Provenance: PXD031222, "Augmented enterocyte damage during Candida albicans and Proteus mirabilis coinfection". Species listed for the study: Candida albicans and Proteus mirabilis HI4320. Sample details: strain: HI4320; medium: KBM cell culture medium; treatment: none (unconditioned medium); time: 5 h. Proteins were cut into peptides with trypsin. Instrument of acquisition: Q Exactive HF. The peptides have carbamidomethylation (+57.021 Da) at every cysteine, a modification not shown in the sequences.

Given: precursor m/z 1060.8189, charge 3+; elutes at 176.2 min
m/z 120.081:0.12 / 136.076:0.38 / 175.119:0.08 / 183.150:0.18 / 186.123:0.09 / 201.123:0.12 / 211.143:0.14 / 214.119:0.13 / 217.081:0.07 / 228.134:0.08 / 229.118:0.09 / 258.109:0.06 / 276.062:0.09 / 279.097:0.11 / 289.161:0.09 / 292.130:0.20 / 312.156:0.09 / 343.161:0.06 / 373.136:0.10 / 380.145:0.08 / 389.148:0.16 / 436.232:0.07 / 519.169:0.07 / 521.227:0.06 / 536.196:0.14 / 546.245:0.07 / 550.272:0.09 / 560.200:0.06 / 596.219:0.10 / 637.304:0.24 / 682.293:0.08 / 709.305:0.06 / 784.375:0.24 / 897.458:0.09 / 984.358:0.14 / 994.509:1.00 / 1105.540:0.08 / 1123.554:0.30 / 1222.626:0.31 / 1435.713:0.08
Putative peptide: YDTSELCDIYQEDINVVEPLFSNFGGR - 99%
Mods: only the fixed ones
Monoisotopic mass: 3179.4394 Da
From protein: Regulator of ribonuclease activity A (rraA, B4F169)
Organism: Proteus mirabilis
Order not shown by the fragments: Y1-D2, S4-E5, C7-D8, I9-V16
Peak assignments: immonium F (120.081) | immonium Y (136.076) | y1+ (175.119) | internal PL-CO (183.150) | internal NV-CO (186.123) | internal DI-CO (201.123) | internal PL (211.143) | internal NV (214.119) | internal DT (217.081) | internal IN (228.134) | internal DI (229.118) | internal QE (258.109) | internal CD (276.062) | b2+ (279.097) | y3+ (289.161) | internal YQ (292.130) | internal DIN (343.161) | internal QED (373.136) | b3+ (380.145) | internal LCD (389.148) | y4+ (436.232) | internal YQED (536.196) | y5+ (550.272) | b5+ (596.219) | y6+ (637.304) | b6+ (709.305) | y7+ (784.375) | y8+ (897.458) | b8+ (984.358) | y9+ (994.509) | y10-H2O+ (1105.540) | y10+ (1123.554) | y11+ (1222.626)